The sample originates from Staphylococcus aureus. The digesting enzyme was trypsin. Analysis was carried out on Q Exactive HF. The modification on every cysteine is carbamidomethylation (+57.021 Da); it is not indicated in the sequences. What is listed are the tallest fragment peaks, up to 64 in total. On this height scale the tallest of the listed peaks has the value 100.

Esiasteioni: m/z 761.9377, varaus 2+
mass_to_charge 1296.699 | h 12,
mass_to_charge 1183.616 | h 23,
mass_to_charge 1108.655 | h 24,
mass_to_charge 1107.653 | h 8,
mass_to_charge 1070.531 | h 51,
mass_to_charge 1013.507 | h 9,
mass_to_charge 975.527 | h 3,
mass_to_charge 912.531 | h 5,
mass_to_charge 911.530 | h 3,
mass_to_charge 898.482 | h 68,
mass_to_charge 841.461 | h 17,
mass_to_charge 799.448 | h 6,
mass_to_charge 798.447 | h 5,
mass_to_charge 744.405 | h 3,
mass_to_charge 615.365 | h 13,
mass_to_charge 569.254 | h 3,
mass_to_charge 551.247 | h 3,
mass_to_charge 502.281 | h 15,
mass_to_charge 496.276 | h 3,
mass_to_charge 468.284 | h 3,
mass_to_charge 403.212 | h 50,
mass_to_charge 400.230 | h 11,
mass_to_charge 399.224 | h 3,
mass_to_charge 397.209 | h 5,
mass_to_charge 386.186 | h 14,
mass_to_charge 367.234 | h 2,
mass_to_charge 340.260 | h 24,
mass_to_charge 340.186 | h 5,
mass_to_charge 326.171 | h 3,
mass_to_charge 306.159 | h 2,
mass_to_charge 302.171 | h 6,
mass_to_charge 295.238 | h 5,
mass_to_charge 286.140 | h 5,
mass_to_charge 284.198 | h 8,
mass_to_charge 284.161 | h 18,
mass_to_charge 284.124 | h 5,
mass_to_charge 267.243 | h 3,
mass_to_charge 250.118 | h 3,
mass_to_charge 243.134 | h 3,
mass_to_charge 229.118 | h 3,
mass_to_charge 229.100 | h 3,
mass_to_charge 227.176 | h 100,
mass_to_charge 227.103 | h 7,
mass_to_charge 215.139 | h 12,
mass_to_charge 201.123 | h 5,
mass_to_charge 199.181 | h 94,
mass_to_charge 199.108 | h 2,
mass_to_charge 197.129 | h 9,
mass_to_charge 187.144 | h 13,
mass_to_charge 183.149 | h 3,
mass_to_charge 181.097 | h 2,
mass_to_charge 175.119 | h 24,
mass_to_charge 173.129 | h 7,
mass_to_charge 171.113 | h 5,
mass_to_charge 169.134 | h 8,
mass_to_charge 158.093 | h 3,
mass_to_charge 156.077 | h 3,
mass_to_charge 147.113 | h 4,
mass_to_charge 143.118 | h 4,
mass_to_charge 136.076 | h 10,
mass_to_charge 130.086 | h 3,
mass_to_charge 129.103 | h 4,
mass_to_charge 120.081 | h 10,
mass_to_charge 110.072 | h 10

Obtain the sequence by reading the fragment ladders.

Neutral precursor mass: 1521.861 Da, from m/z 761.9377 at charge 2+.

y series, read from the C-terminus, starting from water plus a proton (19.018):
y1 175.119: +156.101 = R
y2 306.159: +131.040 = M
y3 403.212: +97.053 = P
y4 502.281: +99.069 = V
y5 615.365: +113.084 = L/I
y6 744.405: +129.040 = E
y7 841.461: +97.056 = P
y8 898.482: +57.021 = G
y9 1013.507: +115.025 = D
y10 1070.531: +57.024 = G
y11 1183.616: +113.085 = L/I
y12 1296.699: +113.083 = L/I
Step from the final y ion to the whole peptide (MH+): 226.17 = a mass that would fit L/I + L/I

Start at 1.007 (a proton) and follow the b series from the N-terminus:
b2 227.176: +226.169 = a mass that would fit L/I + L/I
b3 340.260: +113.084 = L/I

These steps get as far as (226.169 Da)LLGDGPELVPMR, leaving the gaps open. Read L as L or I.

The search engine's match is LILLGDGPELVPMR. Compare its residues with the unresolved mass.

226.169: LI, 226.168 by calculation
Whole peptide: calculated 1521.859 Da, measured 1521.861.

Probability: 0.99
Ions assigned:
- 175.119: y1
- 306.159: y2
- 403.212: y3
- 502.281: y4
- 615.365: y5
- 744.405: y6
- 841.461: y7
- 898.482: y8
- 1013.507: y9
- 1070.531: y10
- 1183.616: y11
- 1296.699: y12
- 227.176: b2
- 340.260: b3
- 158.093: y1-NH3
- 386.186: y3-NH3
- 199.181: a2
- 143.118: int(LG-CO)
- 169.134: int(VP-CO)
- 171.113: int(LG)
- 197.129: int(VP)
- 199.108: int(PE-CO)
- 227.103: int(PE)
- 229.100: int(PM)
- 243.134: int(EL)
- 284.124: int(GPE)
- 284.198: int(LLG)
- 286.140: int(LGD)
- 340.186: int(PEL)
- 397.209: int(GPEL)
- 399.224: int(LLGD)
Probably mixed in: TLSIPVIGVIEPGAR/2 at m/z 761.45, with b2 215.139, b3 302.171, y4 400.230, y8 798.447, y9 911.530, y11 1107.653